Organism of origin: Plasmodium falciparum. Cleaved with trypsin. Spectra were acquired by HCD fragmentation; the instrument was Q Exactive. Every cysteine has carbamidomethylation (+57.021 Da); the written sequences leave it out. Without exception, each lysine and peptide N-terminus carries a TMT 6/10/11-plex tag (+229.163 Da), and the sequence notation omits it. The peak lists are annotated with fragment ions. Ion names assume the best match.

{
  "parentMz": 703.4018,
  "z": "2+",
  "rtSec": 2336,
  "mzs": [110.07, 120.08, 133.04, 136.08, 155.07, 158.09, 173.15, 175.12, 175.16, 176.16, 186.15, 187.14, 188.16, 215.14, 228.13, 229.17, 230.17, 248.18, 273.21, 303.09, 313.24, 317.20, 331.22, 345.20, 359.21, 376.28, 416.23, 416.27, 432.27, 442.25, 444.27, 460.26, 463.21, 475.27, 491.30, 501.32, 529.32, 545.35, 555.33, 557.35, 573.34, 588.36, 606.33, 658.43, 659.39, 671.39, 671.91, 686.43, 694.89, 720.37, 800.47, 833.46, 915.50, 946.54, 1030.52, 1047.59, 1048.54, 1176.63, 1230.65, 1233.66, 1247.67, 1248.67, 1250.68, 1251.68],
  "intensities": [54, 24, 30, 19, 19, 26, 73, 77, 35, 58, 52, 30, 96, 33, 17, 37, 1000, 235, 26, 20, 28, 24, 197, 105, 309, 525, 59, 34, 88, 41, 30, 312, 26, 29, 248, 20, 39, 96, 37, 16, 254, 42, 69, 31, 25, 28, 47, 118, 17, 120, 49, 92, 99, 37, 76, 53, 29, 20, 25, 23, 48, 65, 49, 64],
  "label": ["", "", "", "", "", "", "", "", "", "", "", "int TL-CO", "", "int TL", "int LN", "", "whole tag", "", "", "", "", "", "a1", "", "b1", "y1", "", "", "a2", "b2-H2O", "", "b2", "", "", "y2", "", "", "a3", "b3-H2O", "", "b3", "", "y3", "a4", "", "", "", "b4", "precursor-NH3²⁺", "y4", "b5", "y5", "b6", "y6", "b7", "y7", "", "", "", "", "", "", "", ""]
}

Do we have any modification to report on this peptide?
No, there is none to report.

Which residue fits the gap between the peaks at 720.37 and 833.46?
The gap equals 113.09 and corresponds to leucine or isoleucine (L/I), which has a residue mass of 113.08.

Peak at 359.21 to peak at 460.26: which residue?
A difference of 101.05 is observed; it matches threonine (T), residue mass 101.05.

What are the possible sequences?
ETLLNDDK (99%)

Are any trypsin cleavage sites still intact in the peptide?
Missed sites: 0.

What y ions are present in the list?
y1, y2, y3, y4, y5, y6 and y7.